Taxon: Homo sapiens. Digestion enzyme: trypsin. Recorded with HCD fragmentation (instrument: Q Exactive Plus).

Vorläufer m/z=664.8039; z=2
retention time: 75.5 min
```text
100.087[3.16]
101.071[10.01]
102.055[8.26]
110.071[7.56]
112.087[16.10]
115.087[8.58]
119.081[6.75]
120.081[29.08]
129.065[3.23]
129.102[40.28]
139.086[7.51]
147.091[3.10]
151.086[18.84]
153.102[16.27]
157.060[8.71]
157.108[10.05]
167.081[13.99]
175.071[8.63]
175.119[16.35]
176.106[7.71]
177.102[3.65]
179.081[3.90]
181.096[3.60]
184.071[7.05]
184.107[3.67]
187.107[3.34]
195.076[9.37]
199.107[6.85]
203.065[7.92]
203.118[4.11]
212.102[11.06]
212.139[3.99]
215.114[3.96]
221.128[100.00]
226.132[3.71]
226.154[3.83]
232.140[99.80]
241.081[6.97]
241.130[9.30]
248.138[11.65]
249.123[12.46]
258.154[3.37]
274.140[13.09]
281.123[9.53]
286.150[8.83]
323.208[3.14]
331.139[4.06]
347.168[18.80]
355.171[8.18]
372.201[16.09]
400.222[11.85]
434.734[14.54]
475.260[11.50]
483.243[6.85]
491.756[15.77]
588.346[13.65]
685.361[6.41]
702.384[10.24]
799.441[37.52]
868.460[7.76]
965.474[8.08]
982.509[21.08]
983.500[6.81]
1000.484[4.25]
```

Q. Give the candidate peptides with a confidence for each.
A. TFNS[Phospho]PNLKDGR (prob. 99%)

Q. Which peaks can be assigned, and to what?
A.
175.12 y1
232.14 y2
347.17 y3
475.26 y4
588.35 y5
702.38 y6
799.44 y7
400.22 y7^2
249.12 b2
157.11 y1-18
215.11 y2-17
685.36 y6-17
868.46 y8-98
434.73 y8-98^2
982.51 y9-98
491.76 y9-98^2
221.13 a2
184.11 int PN-28
212.10 int PN
112.09 immonium R-17
120.08 immonium F

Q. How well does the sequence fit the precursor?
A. From the calculated m/z, 664.8034, an error of +0.8 ppm follows.

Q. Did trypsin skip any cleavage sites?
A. 1 left uncut: after K8.